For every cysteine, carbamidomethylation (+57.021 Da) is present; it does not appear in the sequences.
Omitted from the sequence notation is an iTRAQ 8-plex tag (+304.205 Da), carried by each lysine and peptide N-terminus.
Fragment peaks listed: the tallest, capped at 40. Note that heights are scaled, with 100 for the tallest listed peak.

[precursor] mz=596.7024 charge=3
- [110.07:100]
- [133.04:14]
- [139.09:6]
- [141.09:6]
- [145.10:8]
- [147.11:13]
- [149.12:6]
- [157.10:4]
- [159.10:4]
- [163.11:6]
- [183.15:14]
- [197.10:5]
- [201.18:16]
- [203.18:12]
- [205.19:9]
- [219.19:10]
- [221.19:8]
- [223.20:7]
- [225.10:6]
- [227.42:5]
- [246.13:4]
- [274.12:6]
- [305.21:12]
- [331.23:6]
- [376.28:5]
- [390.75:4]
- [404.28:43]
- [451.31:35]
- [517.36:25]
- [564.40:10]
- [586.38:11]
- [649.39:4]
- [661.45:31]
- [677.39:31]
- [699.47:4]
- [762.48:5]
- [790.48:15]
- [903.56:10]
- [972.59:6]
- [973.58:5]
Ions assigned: 451.31: y1; 564.40: y2; 661.45: y3; 331.23: y3 2+; 404.28: b1; 517.36: b2; 677.39: b3; 790.48: b4; 903.56: b5; 972.59: b6-H2O; 376.28: a1; 649.39: a3; 762.48: a4; 197.10: internal SH-CO; 225.10: internal SH; 274.12: internal IC; 110.07: Imm-H; 133.04: Imm-C(cam); 305.21: intact tag
Hits:
* VICILSHPIK, confident
Mods: only the fixed ones | Theoretical neutral mass: 1787.0953 Da | Mass error: -5.5 ppm | Backbone bonds with an ion: 8 of 9 | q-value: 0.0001 | Observed mass: 1787.085 Da

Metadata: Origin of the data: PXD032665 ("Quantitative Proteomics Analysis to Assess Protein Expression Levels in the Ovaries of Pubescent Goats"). This sample is of Capra hircus origin. The sample: strain: Anhui white goat; material: ovary; itraq mix: prepubertal and pubertal ovaries. Digestion was done with trypsin. Mass spectrometer used: Q Exactive HF.